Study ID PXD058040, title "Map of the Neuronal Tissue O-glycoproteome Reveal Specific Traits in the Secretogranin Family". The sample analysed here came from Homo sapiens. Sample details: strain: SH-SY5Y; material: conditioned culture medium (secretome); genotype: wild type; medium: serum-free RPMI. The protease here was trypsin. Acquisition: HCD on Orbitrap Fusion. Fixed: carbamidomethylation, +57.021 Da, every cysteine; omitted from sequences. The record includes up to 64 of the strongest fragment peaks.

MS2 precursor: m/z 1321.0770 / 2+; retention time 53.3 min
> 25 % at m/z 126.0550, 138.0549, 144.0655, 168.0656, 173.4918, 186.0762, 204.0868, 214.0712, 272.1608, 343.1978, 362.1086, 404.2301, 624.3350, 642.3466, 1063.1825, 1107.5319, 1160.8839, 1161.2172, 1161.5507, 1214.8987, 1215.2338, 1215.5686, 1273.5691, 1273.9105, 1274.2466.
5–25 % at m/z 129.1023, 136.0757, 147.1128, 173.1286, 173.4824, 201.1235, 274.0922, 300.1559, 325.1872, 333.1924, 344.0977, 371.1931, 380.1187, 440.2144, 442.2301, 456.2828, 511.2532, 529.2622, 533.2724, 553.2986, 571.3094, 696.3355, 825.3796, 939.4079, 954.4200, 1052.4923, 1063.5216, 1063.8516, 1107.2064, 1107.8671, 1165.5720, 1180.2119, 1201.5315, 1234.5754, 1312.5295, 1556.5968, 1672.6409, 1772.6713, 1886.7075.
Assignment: SLAALDALNTDDENDEEEYEAWK
Confidence: almost certain
Modifications: none; Monoisotopic mass: 2640.1351 Da; Matched intensity: 27%; Cleavages seen: 17 of 22; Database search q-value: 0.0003; From protein: Microfibrillar-associated protein 1 (MFAP1, P55081); Position in protein: 258-280; Species: Homo sapiens; Measured neutral mass: 2640.139 Da; Order not shown by the fragments: S1-L2, T10-D11, D12-E13, N14-E16
Matched peaks: 129.10 (y1-H2O); 136.08 (Imm-Y); 147.11 (y1); 173.13 (a2); 201.12 (b2); 272.16 (b3); 300.16 (internal ALD); 325.19 (b4-H2O); 333.19 (y2); 343.20 (b4); 371.19 (internal AALD); 404.23 (y3); 456.28 (b5); 533.27 (y4); 553.30 (b6-H2O); 571.31 (b6); 624.34 (b7-H2O); 642.35 (b7); 696.34 (y5); 825.38 (y6); 954.42 (y7); 1312.53 (y10); 1556.60 (y12); 1772.67 (y14); 1886.71 (y15)